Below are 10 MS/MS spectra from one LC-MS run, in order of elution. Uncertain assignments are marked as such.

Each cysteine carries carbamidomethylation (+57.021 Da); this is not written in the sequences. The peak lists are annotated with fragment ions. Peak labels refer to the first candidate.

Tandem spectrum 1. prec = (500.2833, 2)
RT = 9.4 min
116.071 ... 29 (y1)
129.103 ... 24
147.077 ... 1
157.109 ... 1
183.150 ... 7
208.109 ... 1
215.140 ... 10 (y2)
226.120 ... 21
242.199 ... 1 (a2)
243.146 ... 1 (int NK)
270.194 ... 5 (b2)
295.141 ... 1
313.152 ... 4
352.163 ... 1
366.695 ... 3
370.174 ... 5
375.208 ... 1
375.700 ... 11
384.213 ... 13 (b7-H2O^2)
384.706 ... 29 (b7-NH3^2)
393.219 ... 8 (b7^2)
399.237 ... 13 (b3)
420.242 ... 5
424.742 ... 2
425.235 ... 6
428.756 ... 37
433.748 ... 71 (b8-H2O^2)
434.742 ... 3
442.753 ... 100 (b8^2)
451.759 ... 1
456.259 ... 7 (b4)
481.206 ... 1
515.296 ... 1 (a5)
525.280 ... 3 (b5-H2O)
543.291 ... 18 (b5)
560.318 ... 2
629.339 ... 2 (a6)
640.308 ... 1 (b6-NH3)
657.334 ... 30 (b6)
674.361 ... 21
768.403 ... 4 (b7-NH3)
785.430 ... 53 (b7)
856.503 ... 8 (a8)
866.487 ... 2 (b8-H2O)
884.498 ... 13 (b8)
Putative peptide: RIEGSNKVP, probability 99%
Calculated monoisotopic mass: 998.5509 Da
Termini: one end was not made by the enzyme

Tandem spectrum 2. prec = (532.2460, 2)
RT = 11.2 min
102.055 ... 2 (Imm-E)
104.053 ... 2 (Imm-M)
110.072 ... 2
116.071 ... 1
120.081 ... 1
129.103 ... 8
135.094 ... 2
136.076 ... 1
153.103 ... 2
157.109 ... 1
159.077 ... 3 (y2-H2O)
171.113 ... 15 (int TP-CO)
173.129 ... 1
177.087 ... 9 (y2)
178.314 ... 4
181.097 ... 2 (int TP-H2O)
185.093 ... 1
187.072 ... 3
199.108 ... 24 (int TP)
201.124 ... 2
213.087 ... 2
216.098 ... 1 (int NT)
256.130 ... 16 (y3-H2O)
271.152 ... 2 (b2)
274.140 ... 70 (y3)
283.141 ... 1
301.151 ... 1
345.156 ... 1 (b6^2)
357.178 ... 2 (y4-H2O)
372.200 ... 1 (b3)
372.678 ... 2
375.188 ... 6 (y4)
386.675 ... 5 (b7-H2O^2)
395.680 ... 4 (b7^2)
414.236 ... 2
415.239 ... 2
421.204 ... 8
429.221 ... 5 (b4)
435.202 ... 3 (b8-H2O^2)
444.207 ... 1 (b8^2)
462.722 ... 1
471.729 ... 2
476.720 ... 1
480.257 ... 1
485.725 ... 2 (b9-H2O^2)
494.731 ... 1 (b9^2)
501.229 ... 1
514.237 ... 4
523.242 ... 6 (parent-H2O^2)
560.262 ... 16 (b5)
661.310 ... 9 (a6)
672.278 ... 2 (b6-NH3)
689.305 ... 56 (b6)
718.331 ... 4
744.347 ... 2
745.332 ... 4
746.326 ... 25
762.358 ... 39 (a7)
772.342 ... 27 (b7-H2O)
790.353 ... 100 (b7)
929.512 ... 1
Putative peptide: RNTGMETPTG, probability 99%
Calculated monoisotopic mass: 1062.4764 Da
Termini: one end was not made by the enzyme

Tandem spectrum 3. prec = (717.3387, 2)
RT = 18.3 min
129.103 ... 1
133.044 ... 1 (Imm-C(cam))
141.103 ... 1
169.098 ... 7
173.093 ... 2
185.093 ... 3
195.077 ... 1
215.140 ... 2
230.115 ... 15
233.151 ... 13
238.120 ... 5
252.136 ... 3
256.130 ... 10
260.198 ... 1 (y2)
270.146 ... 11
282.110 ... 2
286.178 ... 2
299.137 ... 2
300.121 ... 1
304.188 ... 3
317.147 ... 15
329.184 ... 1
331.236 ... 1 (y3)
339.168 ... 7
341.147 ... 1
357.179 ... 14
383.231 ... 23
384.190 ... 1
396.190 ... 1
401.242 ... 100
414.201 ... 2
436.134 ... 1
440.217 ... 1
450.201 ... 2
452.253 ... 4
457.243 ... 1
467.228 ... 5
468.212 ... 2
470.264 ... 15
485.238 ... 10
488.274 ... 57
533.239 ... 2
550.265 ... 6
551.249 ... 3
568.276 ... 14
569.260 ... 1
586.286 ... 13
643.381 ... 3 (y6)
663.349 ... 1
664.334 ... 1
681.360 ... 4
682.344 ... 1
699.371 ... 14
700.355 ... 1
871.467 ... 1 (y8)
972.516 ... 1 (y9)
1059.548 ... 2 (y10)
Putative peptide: VDCSTNNPSQAKL, probability 90%
Calculated monoisotopic mass: 1432.6616 Da
Termini: one end was not made by the enzyme

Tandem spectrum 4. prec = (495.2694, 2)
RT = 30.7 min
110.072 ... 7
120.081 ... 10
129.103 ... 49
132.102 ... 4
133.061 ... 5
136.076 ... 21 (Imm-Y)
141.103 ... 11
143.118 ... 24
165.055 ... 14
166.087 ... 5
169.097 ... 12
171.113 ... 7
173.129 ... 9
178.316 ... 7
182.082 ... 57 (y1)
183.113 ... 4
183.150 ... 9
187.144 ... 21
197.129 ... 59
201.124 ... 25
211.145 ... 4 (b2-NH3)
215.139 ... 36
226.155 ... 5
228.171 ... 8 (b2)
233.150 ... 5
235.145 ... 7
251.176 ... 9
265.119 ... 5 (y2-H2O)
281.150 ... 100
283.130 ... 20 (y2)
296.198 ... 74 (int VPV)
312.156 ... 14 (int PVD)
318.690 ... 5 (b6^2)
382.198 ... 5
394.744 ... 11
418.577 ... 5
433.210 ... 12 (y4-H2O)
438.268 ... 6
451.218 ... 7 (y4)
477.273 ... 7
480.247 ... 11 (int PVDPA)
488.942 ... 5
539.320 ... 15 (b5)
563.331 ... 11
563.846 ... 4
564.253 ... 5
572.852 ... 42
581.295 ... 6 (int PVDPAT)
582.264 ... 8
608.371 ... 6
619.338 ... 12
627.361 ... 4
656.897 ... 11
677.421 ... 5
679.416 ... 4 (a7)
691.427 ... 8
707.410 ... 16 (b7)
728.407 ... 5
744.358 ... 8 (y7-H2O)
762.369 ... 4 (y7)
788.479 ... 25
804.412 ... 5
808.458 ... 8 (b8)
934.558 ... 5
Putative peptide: KVPVDPATY, probability 99%
Calculated monoisotopic mass: 988.5229 Da
Termini: one end was not made by the enzyme

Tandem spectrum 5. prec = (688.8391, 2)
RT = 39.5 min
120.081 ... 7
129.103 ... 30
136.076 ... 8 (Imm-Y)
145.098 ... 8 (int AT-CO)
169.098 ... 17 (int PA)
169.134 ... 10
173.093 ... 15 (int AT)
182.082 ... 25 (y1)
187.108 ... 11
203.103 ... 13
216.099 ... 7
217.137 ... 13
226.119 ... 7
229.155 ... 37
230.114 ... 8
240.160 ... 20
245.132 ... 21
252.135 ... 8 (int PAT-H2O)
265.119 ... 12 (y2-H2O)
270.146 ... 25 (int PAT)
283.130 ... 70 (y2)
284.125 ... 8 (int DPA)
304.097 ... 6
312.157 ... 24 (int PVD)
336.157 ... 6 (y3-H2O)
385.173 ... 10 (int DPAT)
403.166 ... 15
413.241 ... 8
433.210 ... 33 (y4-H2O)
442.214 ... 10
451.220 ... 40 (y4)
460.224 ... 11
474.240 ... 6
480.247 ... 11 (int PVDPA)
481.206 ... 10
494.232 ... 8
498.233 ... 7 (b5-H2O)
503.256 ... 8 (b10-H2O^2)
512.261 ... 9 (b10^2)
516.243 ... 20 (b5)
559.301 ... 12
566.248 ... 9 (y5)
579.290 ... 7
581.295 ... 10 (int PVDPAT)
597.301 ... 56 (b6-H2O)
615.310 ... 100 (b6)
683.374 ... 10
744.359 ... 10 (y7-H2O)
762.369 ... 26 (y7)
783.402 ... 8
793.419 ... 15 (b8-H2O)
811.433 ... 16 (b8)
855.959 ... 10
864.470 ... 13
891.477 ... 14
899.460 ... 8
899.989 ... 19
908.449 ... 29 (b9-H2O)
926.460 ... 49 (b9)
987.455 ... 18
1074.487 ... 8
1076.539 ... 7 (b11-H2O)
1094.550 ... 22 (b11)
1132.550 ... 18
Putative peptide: EGSNKVPVDPATY, probability 99%
Calculated monoisotopic mass: 1375.6620 Da
Termini: one end was not made by the enzyme

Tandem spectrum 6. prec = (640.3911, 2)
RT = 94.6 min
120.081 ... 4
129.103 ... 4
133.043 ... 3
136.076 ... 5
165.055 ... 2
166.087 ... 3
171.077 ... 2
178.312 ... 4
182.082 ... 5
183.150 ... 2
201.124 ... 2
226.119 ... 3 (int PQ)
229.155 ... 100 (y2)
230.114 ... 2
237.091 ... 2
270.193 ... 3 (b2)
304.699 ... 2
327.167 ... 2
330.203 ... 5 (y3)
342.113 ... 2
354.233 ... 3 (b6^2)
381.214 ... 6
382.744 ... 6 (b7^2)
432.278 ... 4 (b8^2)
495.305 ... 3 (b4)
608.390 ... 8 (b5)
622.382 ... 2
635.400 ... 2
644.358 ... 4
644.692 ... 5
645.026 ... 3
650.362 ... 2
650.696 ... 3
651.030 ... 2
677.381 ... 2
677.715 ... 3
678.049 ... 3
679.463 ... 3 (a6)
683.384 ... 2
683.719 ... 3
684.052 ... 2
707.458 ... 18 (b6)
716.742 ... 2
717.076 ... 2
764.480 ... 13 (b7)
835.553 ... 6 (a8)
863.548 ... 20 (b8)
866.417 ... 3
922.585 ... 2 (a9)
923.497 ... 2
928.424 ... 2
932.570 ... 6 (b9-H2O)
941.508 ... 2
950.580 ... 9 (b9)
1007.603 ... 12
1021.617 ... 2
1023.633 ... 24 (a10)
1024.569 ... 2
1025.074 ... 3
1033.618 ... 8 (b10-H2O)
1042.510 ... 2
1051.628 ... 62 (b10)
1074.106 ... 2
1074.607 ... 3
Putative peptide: RLPQLVGVSTPL, probability 99%
Calculated monoisotopic mass: 1278.7660 Da
Termini: one end was not made by the enzyme

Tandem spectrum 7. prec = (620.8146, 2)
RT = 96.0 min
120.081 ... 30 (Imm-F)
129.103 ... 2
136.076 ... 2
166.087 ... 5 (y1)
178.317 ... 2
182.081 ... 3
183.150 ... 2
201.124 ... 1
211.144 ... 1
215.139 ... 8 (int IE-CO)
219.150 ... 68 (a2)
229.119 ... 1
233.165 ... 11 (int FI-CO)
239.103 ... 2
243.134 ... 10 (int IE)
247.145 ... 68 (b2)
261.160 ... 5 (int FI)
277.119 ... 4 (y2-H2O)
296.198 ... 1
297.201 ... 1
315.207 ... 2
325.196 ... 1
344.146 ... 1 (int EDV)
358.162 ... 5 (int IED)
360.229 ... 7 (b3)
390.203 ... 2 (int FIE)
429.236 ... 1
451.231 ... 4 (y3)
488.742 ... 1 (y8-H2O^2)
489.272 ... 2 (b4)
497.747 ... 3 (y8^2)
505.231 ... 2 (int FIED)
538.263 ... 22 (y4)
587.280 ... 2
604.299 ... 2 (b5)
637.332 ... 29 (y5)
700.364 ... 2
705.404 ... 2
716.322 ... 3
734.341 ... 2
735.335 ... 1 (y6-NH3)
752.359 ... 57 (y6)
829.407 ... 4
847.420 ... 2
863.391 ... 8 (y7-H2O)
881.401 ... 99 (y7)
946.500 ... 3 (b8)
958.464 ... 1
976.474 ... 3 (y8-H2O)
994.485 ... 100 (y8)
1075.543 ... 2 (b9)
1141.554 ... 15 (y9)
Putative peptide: VFIEDVSREF, probability 99%
Calculated monoisotopic mass: 1239.6136 Da
Termini: one end was not made by the enzyme

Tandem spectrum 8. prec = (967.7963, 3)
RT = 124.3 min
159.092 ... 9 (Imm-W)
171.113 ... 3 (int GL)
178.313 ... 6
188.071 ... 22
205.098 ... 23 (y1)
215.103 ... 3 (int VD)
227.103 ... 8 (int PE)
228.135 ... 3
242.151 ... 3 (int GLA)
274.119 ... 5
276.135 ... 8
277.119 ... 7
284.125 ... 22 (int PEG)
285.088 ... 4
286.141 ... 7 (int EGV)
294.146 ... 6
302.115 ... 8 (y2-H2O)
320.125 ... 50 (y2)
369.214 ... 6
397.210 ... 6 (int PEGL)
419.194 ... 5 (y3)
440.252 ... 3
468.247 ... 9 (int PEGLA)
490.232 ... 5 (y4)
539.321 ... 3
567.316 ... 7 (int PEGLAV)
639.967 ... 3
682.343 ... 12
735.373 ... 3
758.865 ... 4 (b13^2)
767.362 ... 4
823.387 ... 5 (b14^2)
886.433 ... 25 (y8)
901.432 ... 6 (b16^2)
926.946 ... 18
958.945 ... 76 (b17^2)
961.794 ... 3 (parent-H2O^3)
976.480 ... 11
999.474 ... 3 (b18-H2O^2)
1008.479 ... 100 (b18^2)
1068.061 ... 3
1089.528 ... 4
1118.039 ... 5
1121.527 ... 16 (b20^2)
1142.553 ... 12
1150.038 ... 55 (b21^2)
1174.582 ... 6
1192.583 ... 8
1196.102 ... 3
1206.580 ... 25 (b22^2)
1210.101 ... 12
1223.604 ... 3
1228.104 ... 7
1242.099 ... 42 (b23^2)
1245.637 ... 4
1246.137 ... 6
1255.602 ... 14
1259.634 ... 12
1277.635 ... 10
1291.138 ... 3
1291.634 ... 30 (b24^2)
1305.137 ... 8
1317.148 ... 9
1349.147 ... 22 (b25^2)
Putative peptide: ANM(+15.99)DGSQRERLIEEGVDVPEGLAVDW, probability 90%
Calculated monoisotopic mass: 2900.3611 Da
Termini: one end was not made by the enzyme

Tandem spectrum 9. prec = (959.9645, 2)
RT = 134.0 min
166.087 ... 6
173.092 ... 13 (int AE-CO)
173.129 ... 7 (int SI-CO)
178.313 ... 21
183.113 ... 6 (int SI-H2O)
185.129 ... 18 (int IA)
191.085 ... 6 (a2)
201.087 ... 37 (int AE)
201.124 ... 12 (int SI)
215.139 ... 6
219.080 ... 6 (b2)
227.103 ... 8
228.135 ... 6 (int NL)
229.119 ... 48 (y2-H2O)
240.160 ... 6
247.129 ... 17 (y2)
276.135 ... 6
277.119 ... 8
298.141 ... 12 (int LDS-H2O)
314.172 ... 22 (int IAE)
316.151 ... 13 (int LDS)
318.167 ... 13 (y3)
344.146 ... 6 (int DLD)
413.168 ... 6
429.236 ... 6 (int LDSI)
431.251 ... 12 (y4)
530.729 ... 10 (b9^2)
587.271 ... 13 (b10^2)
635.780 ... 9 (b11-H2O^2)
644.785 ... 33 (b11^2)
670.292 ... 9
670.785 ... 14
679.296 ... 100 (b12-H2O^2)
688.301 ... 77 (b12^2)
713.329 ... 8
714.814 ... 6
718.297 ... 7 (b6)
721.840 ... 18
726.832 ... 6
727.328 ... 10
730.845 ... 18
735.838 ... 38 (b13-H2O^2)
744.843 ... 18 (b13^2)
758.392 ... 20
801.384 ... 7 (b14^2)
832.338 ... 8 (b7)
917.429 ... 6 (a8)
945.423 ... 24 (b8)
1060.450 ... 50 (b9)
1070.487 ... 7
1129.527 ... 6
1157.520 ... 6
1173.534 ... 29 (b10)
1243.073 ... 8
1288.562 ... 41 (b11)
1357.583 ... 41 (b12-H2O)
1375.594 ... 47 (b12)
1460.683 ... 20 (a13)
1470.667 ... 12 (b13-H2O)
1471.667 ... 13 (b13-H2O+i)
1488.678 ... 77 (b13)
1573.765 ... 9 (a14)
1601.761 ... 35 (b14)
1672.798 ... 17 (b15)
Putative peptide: SMDNNRNLDLDSIIAEV, probability 99%
Calculated monoisotopic mass: 1917.9102 Da
Termini: one end was not made by the enzyme

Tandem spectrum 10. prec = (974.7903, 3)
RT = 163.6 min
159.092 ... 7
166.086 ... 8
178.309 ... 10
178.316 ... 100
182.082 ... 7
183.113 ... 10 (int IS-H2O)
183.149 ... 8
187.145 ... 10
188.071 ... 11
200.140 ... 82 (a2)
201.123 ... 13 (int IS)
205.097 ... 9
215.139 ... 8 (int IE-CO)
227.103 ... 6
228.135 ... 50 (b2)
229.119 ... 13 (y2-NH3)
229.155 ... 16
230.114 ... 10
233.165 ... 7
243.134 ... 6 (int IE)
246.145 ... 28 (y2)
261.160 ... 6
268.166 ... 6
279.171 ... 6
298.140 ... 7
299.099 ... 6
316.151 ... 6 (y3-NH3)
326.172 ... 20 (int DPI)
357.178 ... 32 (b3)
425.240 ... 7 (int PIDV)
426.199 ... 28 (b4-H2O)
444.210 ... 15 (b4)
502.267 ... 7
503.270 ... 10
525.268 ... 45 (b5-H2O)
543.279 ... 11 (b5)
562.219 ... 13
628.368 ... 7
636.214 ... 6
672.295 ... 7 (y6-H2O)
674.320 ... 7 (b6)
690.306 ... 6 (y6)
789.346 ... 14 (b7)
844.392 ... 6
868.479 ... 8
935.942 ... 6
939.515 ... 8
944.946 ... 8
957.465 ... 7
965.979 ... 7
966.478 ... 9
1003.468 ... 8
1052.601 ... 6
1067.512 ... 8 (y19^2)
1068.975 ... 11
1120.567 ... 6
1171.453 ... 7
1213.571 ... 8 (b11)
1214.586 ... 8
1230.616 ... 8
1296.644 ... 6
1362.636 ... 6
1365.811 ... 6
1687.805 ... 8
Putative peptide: NIESVMDPIDVKISDAIM(+15.99)NMQDNSVQ, probability 50%; or NIESVMDPIDVKISDAIMNM(+15.99)QDNSVQ, probability 40%

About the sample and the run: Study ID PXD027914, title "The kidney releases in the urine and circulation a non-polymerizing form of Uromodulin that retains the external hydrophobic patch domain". The sample derives from Homo sapiens. Sample details: method: Orbitrap Fusion Lumos, chymotrypsin digest, EThcD. The protease used was chymotrypsin. Peptide fragmentation: HCD.